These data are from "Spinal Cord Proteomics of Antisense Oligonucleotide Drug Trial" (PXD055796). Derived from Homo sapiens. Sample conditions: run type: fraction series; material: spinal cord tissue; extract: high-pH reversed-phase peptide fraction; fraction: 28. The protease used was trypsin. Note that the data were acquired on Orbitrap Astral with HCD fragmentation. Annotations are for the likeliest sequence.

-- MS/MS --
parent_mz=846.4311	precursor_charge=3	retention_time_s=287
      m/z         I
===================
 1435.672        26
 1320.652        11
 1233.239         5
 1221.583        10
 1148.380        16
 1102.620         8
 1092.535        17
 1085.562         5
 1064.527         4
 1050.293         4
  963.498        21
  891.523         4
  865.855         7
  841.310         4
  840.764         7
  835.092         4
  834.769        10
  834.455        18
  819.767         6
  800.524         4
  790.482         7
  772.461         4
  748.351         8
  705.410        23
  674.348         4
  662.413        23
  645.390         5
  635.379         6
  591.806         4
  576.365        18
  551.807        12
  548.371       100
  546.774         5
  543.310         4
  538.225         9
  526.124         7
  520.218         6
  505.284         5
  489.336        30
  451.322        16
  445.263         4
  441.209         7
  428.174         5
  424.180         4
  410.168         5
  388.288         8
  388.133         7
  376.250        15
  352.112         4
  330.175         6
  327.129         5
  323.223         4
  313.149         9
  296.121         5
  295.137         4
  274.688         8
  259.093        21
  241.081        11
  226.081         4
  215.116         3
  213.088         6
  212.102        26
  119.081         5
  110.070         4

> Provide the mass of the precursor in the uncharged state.
Computed: 2536.271 Da. Method: (m/z − 1.00728) × 3.

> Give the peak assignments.
451.322 = y1, 548.371 = y2, 274.688 = y2 2+, 662.413 = y3, 790.482 = y4, 891.523 = y5, 1102.620 = y7, 551.807 = y7 2+, 376.250 = b1, 489.336 = b2, 576.365 = b3, 705.410 = b4, 834.455 = b5, 963.498 = b6, 1092.535 = b7, 1221.583 = b8, 1320.652 = b9, 1435.672 = b10, 645.390 = y3-NH3, 772.461 = y4-H2O, 543.310 = y7-NH3 2+, 840.764 = precursor-NH3 3+, 212.102 = internal PN, 213.088 = internal DP, 241.081 = internal EE-H2O, 259.093 = internal EE, 313.149 = internal PNT, 327.129 = internal DPN, 388.133 = internal EEE, 428.174 = internal DPNT, 441.209 = internal PNTQ

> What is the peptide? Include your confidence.
#1 (tmtpro)-AISEEEEEVDPNTQNPK(tmtpro), high

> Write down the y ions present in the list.
y1, y2, y3, y4, y5 and y7.